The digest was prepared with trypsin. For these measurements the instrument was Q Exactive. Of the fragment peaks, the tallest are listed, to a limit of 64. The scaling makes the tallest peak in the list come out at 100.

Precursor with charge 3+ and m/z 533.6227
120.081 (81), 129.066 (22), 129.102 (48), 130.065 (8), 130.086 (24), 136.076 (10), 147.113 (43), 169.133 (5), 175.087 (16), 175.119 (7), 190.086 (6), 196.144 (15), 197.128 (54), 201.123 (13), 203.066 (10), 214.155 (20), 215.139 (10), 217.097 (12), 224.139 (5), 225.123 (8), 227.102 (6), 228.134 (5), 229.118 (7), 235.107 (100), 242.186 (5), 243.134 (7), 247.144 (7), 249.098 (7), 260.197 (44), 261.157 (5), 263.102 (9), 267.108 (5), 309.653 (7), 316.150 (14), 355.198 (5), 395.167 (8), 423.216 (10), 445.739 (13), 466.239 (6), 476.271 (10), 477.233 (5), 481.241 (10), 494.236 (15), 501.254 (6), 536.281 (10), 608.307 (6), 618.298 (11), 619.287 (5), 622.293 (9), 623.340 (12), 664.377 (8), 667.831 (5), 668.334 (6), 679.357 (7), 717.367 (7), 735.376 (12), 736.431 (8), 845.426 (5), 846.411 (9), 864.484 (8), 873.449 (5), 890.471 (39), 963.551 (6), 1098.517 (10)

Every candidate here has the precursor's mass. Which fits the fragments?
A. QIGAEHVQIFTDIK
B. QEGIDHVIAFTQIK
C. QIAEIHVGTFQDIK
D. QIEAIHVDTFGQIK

Chosen: A (QIGAEHVQIFTDIK).

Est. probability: 99%
Peaks accounted for:
147.113	y1
260.197	y2
476.271	y4
623.340	y5
864.484	y7
963.551	y8
679.357	y12^2
735.376	b7
129.102	y1-H2O
130.086	y1-NH3
242.186	y2-H2O
224.139	b2-H2O
225.123	b2-NH3
481.241	b5-H2O
618.298	b6-H2O
619.287	b6-NH3
309.653	b6-H2O^2
717.367	b7-H2O
845.426	b8-H2O
846.411	b8-NH3
423.216	b8-H2O^2
214.155	a2
395.167	internal-GAEH
477.233	internal-IFTD
494.236	internal-EHVQ
120.081	Imm-F